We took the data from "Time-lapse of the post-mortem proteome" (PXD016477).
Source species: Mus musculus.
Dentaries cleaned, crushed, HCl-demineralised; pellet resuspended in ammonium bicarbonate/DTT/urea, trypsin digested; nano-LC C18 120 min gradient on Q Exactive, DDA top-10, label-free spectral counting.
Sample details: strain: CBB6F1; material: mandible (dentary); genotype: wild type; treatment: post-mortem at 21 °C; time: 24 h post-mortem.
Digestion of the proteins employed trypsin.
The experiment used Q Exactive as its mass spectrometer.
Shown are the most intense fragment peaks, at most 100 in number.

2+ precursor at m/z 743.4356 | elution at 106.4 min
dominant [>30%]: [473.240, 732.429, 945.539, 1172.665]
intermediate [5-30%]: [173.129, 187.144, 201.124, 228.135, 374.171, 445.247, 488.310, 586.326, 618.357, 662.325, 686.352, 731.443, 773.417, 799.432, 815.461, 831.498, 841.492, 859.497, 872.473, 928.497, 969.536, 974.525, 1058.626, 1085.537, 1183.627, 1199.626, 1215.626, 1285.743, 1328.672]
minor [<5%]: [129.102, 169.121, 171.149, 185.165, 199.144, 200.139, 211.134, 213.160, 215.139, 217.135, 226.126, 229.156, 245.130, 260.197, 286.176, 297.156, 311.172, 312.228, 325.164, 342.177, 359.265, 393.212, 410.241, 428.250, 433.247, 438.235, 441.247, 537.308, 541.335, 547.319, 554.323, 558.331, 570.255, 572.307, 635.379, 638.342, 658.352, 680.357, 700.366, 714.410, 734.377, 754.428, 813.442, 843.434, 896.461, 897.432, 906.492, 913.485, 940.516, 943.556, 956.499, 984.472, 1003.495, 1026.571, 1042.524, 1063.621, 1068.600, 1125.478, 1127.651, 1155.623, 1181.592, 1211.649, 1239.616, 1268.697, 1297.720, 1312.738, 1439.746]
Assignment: TVINLNVPFEVIK
Reliability: 0.99
Molecular formula: C70H116N16O19 | Monoisotopic mass: 1484.8603 Da | Precursor error: -2.4 ppm | Share of listed intensity explained: 54% | Cleavages seen: 10 of 12 | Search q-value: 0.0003 | Protein match: GTP:AMP phosphotransferase AK3, mitochondrial (Ak3, Q9WTP7) | Location: 110-122 | Residues whose order the peaks leave open: T1-V2, I12-K13
Labelled peaks: y1-H2O (129.102); a2 (173.129); VI-CO internal (185.165); IN-CO internal (200.139); b2 (201.124); VI internal (213.160); PF-CO internal (217.135); IN internal (228.135); PF internal (245.130); y2 (260.197); NVP internal (311.172); NLN internal (342.177); y3 (359.265); PFE internal (374.171); b4-H2O (410.241); b4 (428.250); NLNV internal (441.247); VPFE internal (473.240); y4 (488.310); b5 (541.335); PFEVI internal (586.326); y5 (635.379); y6 (732.429); y7 (831.498); y8 (945.539); y9 (1058.626); y10 (1172.665); y11 (1285.743)